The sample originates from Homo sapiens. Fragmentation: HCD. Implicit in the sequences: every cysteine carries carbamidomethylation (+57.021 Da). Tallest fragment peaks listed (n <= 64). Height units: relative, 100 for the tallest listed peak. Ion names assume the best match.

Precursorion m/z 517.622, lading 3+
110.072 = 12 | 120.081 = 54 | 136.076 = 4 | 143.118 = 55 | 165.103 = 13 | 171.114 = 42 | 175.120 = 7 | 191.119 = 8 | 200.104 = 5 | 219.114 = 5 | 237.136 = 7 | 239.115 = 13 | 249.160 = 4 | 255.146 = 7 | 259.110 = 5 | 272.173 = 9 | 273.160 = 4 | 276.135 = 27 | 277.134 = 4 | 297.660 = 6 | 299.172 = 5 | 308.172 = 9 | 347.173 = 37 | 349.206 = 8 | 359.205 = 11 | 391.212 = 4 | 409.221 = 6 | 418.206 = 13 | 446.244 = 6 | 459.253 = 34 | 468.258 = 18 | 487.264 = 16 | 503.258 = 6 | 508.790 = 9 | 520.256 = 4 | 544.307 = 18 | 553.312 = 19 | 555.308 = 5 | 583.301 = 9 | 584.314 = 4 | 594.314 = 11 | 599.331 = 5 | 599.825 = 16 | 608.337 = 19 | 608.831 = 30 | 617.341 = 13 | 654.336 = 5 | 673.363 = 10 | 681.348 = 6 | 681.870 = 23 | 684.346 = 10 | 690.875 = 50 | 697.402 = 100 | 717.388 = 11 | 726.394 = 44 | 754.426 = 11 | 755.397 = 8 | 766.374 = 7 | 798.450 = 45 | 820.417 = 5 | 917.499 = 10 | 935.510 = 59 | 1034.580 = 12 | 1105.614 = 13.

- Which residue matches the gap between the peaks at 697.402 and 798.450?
  The residue matching the gap of 101.048 is threonine (T), residue mass 101.048.

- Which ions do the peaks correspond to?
  175.120 [y1], 272.173 [y2], 359.205 [y3], 487.264 [y4], 697.402 [y6], 349.206 [y6 2+], 798.450 [y7], 935.510 [y8], 468.258 [y8 2+], 1034.580 [y9], 1105.614 [y10], 553.312 [y10 2+], 617.341 [y11 2+], 690.875 [y12 2+], 726.394 [y13 2+], 171.114 [b2], 446.244 [b4], 255.146 [y2-NH3], 391.212 [y7-NH3 2+], 917.499 [y8-H2O], 459.253 [y8-H2O 2+], 508.790 [y9-H2O 2+], 544.307 [y10-H2O 2+], 608.337 [y11-H2O 2+], 608.831 [y11-NH3 2+], 681.870 [y12-H2O 2+], 717.388 [y13-H2O 2+], 143.118 [a2], 191.119 [int AF-CO], 200.104 [int QA], 219.114 [int AF], 237.136 [int VH], 239.115 [int HT], 276.135 [int FQ], 299.172 [int QAV], 308.172 [int AVH], 347.173 [int AFQ], 409.221 [int AVHT], 110.072 [immonium H], 120.081 [immonium F]

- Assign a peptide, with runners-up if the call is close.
  VAFQAVHTPLQSPR, secure, 99%

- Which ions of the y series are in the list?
  y1, y2, y3, y4, y6, y7, y8, y9, y10, y11, y12 and y13.

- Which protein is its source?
  Arylsulfatase I (ARSI, Q5FYB1), residues 233 to 246.